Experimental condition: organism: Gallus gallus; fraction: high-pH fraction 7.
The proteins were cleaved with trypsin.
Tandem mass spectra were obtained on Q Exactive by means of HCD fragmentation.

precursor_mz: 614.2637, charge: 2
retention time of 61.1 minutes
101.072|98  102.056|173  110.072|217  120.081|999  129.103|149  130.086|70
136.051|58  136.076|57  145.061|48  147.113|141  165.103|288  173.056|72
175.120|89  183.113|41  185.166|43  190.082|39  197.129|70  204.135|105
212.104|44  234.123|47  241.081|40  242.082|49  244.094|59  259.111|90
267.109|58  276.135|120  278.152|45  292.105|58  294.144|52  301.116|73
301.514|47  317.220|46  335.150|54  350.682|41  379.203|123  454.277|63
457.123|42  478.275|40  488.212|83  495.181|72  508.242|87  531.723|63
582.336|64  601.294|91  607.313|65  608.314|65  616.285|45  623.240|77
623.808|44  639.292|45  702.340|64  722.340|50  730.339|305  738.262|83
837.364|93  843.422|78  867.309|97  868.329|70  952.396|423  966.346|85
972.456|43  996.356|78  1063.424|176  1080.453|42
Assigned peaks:
147.11 y1+
278.15 y2+
379.20 y3+
508.24 y4+
607.31 y5+
722.34 y6+
837.36 y7+
952.40 y8+
1080.45 y9+
276.14 b2+
129.10 y1-H2O+
130.09 y1-NH3+
531.72 y9-H2O++
259.11 b2-NH3+
244.09 int(QD)
101.07 imm. Q
102.06 imm. E
120.08 imm. F
Best hit: FQDDDVETMK [0.99]
PTMs: none; Molecular formula: C51H78N12O21S; Calculated mass: 1226.5125 Da
Probable co-eluting peptide: SRDELEIEEDQC(cam)C(cam)R, charge 3, m/z 613.59; its peaks: y1+ 175.12, y2+ 335.15, b4+ 488.21, y3+ 495.18, b5+ 601.29, y4+ 623.24, b6+ 730.34, y5+ 738.26, b7+ 843.42, y6+ 867.31, y7+ 996.36